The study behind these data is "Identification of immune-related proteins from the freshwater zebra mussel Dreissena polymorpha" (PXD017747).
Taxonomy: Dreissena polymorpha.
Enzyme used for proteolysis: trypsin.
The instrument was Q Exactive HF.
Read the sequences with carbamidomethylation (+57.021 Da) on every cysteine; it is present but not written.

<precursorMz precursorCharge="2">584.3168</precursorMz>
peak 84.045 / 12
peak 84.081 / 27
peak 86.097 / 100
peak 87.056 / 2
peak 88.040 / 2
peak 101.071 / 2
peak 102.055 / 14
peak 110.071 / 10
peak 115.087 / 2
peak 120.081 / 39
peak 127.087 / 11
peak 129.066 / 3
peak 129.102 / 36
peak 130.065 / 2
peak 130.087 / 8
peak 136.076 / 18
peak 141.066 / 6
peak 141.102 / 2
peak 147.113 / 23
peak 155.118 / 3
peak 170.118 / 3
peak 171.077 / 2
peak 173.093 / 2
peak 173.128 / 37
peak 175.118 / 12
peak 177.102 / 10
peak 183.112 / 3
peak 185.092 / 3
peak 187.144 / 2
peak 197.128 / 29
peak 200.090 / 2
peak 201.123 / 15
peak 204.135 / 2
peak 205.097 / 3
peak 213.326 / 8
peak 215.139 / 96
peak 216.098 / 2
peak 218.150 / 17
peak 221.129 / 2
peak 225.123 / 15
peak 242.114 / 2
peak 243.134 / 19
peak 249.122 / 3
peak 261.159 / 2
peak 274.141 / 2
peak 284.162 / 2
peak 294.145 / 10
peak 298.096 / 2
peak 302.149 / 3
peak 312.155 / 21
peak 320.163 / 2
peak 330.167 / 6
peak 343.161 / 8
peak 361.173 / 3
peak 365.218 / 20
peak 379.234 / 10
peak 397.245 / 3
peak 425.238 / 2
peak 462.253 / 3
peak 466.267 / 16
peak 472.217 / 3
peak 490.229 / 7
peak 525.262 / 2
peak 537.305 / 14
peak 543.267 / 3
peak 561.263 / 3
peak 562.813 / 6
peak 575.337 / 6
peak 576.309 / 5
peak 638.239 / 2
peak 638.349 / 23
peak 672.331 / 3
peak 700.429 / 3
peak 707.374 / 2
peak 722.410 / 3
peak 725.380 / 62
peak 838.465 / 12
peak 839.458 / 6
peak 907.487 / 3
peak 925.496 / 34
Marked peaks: [(86.097, "L/I immonium"), (215.139, "a2"), (725.380, "y7"), (120.081, "F immonium"), (129.102, "y1-H2O"), (925.496, "y9"), (84.081, "K-NH3 immonium"), (638.349, "y6"), (147.113, "y1"), (312.155, "b3-H2O"), (365.218, "y3"), (243.134, "b2"), (218.150, "y2"), (466.267, "y4"), (201.123, "y2-NH3"), (225.123, "b2-H2O"), (537.305, "y5"), (102.055, "a1"), (84.045, "E-H2O immonium"), (838.465, "y8"), (130.087, "y1-NH3"), (330.167, "b3"), (249.122, "TF internal"), (302.149, "ATF-H2O internal"), (907.487, "y9-H2O"), (361.173, "STAT internal"), (707.374, "y7-H2O"), (425.238, "b4-H2O"), (274.141, "TAT internal"), (320.163, "ATF internal"), (173.093, "TA internal"), (221.129, "TF-CO internal")]
Potential peptides: {"ELSLSTATFAK": "very strong"}
Monoisotopic mass: 1166.6183 Da
Precursor error: +0.6 ppm
Explained intensity: 70%
Cleavages seen: 9 of 10
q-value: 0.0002
Species: Dreissena polymorpha
Residues whose order the peaks leave open: E1-L2